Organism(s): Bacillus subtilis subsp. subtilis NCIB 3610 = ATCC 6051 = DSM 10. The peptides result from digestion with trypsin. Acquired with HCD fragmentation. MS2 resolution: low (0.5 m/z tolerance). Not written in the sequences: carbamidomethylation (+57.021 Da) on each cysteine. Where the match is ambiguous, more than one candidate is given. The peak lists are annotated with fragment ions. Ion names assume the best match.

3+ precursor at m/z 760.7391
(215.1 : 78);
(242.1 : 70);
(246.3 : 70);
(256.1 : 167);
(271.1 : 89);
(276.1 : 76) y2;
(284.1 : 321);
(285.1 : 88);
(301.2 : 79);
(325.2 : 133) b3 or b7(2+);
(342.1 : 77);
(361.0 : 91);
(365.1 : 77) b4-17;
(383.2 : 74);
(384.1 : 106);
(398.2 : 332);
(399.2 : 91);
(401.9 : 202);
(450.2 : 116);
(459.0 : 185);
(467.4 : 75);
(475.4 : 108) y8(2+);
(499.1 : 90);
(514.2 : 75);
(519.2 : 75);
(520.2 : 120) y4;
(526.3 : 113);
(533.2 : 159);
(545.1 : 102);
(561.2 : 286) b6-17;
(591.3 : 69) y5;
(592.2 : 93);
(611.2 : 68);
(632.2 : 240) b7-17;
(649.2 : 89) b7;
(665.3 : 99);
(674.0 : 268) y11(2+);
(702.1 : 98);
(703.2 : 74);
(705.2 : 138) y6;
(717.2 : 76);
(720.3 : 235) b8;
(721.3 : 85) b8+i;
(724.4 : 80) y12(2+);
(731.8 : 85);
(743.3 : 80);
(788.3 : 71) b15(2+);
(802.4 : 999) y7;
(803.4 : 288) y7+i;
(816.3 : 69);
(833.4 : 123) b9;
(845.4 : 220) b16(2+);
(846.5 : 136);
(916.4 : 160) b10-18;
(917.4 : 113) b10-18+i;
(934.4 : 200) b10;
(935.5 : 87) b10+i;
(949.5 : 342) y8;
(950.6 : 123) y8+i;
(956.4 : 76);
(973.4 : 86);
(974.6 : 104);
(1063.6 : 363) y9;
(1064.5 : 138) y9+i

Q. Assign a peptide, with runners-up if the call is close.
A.
1. QPVGPVAAITPWNFPNAMITR, very high